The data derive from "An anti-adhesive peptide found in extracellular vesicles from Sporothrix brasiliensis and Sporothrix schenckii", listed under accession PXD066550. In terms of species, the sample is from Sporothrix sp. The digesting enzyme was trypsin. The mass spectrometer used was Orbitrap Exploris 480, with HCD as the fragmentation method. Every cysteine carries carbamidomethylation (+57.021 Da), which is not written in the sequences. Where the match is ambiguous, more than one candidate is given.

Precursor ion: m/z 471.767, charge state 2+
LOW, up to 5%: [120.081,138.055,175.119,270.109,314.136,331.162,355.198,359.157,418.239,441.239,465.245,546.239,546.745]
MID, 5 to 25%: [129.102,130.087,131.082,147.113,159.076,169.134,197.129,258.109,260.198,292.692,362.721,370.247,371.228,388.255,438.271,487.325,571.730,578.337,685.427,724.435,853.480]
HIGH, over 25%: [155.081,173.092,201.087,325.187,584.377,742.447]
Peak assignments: 129.102 -> y1-H2O | 130.087 -> y1-NH3 | 131.082 -> internal GT-CO | 147.113 -> y1 | 159.076 -> internal GT | 169.134 -> internal PV-CO | 173.092 -> a2 | 197.129 -> internal PV | 201.087 -> b2 | 258.109 -> b3 | 260.198 -> y2 | 292.692 -> y5²⁺ | 325.187 -> internal PVQ | 331.162 -> a4 | 355.198 -> internal GTPV | 359.157 -> b4 | 362.721 -> y7-H2O²⁺ | 370.247 -> y3-H2O | 371.228 -> y3-NH3 | 388.255 -> y3 | 438.271 -> internal PVQL | 487.325 -> y4 | 584.377 -> y5 | 685.427 -> y6 | 724.435 -> y7-H2O | 742.447 -> y7 | 853.480 -> y8-H2O
Proposed peptide: AEGTPVQLK
Certainty: 0.99
Mods: none
Molecular formula: C41H71N11O14
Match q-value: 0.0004
Source protein: 60S ribosomal protein L21A (RPL21A, A0ABP0B8H9)
Measured neutral mass: 941.519 Da
Residues whose order the peaks leave open: A1-E2